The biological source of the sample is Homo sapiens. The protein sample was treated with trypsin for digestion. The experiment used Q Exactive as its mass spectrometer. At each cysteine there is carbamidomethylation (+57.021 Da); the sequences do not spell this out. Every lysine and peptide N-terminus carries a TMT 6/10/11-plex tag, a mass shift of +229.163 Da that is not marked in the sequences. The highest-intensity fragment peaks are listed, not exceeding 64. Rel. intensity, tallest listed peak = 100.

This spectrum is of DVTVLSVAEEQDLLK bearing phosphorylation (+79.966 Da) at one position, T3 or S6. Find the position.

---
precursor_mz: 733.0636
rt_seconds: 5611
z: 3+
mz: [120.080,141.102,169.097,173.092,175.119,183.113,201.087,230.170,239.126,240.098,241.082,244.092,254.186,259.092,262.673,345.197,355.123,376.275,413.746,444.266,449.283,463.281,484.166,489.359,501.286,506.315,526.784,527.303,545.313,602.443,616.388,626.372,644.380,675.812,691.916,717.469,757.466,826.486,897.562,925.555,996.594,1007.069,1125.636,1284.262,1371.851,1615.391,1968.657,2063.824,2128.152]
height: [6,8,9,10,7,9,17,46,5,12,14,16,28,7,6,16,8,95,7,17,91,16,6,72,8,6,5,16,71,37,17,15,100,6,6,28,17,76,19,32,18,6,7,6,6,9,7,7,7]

Fits S6, not T3: b3 at 545.313, b4 at 644.380 and b5 at 757.466. The site turns out to be S6: DVTVLS(+79.97)VAEEQDLLK.

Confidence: 0.99
Assignments: 173.092 is internal-AE-CO, 201.087 is internal-AE, 230.170 is cleaved tag, 241.082 is internal-EE-H2O, 244.092 is internal-QD, 259.092 is internal-EE, 345.197 is b1, 376.275 is y1, 444.266 is b2, 489.359 is y2, 527.303 is b3-H2O, 545.313 is b3, 602.443 is y3, 616.388 is a4, 626.372 is b4-H2O, 644.380 is b4, 717.469 is y4, 757.466 is b5, 826.486 is b6-H3PO4, 925.555 is b7-H3PO4, 996.594 is b8-H3PO4, 1125.636 is b9-H3PO4